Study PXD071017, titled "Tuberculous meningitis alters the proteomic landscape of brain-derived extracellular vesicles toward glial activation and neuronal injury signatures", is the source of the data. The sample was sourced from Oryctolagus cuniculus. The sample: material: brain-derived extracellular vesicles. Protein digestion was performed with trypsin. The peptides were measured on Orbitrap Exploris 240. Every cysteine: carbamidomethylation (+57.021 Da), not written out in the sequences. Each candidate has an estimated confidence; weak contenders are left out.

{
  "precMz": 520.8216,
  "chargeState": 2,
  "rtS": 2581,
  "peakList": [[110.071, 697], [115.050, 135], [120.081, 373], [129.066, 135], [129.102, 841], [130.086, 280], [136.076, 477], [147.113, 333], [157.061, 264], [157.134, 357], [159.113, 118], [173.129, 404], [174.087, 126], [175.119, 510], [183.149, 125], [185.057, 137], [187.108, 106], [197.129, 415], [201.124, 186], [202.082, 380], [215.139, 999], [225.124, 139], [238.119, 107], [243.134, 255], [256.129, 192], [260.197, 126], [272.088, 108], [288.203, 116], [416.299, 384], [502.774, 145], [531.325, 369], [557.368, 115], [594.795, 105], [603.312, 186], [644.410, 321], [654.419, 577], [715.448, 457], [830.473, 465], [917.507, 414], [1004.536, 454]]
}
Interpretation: VSSLPPVTLK
Posterior probability: 90%
Modified residues: none; Formula: C48H85N11O14; Theoretical neutral mass: 1039.6277 Da; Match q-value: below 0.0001; Taxon: Oryctolagus cuniculus; Observed mass: 1039.629 Da; Residues the ladder does not order: V1-S2, S3-L4, P6-T8
Matched peaks: y1-18 at 129.102, y1-17 at 130.086, y1 at 147.113, a2 at 159.113, b2 at 187.108, b3-18 at 256.129, y2 at 260.197, y5 at 557.368, y6 at 654.419